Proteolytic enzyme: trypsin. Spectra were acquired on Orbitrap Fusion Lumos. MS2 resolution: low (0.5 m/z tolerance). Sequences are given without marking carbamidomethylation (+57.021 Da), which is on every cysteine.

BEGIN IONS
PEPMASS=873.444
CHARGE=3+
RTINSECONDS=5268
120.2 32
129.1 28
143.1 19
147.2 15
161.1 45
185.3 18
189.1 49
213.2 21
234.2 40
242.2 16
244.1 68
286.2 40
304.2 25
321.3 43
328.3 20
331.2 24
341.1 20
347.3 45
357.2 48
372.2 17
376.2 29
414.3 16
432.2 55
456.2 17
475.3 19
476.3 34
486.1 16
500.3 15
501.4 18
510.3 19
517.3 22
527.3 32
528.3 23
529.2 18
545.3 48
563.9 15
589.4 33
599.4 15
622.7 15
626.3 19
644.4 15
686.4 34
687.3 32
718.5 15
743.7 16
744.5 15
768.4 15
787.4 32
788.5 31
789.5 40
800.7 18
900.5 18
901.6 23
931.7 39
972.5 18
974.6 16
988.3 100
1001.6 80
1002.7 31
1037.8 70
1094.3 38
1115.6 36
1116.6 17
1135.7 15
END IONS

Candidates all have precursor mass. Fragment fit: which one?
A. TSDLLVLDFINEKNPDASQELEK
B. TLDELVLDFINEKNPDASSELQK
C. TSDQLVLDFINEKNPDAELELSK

Select C (TSDQLVLDFINEKNPDAELELSK).

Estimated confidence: 0.99
Peaks accounted for:
120.2  immonium F
129.1  y1-H2O
147.2  y1
161.1  a2
189.1  b2
234.2  y2
304.2  b3
347.3  y3
414.3  b4-H2O
432.2  b4
476.3  y4
510.3  b9^2
517.3  a5
545.3  b5
589.4  y5
622.7  y11^2
626.3  b6-H2O
644.4  b6
718.5  y6
743.7  b13-H2O^2 or y13^2
789.5  y7
800.7  y14^2 or b14-H2O^2
931.7  y16^2
988.3  y17^2
1001.6  y9
1002.7  y9 M+1
1037.8  y18^2
1094.3  y19^2
1115.6  y10
1116.6  y10 M+1